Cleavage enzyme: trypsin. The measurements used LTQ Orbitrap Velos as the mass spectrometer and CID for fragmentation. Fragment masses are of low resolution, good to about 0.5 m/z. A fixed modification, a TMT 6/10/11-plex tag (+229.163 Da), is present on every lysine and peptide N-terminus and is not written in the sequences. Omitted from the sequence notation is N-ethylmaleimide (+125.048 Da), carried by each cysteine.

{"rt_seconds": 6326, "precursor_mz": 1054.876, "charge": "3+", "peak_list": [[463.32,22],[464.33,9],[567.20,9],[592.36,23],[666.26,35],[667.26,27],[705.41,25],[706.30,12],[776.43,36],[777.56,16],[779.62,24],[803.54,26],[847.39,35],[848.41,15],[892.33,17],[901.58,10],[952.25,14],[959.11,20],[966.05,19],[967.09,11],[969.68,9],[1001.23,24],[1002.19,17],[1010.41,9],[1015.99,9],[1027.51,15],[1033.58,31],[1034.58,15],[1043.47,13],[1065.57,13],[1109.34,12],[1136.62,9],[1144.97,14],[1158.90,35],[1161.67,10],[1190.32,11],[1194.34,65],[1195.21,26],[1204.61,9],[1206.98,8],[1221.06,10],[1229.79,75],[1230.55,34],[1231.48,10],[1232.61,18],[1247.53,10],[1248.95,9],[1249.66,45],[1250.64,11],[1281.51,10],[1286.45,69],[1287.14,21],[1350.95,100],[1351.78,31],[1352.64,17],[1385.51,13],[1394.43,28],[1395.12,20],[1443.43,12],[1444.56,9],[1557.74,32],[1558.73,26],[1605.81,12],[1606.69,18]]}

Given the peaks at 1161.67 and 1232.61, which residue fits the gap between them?
The interval measures 70.94 and matches alanine (A), residue mass 71.04.

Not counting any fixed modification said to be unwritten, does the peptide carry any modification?
Modifications to report: none.

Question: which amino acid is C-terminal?
Lysine, symbol K.

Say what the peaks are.
* 463.32 = y2
* 592.36 = y3
* 705.41 = y4
* 776.43 = y5
* 847.39 = y6
* 1033.58 = y7
* 1161.67 = y8
* 1232.61 = y9
* 1605.81 = y12
* 803.54 = y12^2
* 959.11 = y15^2
* 567.20 = b3
* 666.26 = b4
* 1557.74 = b12
* 779.62 = b12^2
* 966.05 = b15^2
* 1065.57 = b17^2
* 1158.90 = b18^2
* 1194.34 = b19^2
* 1229.79 = b20^2
* 1286.45 = b21^2
* 1350.95 = b22^2
* 1394.43 = b23^2
* 901.58 = b14^2 or y14-18^2
* 464.33 = y2 iso1
* 706.30 = y4 iso1
* 777.56 = y5 iso1
* 848.41 = y6 iso1
* 1034.58 = y7 iso1
* 1558.73 = b12 iso1

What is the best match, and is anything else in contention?
HAEVPPGTCPVDPFEAQWAALESK (prob. 99%)

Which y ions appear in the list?
y2, y3, y4, y5, y6, y7, y8, y9, y12 and y15.

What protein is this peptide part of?
Protein numb homolog (Numb, Q9QZS3), residues 605 to 628.

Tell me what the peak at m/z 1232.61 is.
m/z 1232.61: y9, the last 9 residues (AQWAALESK), charge 1+.

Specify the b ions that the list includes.
b3, b4, b12, b15, b17, b18, b19, b20, b21, b22 and b23.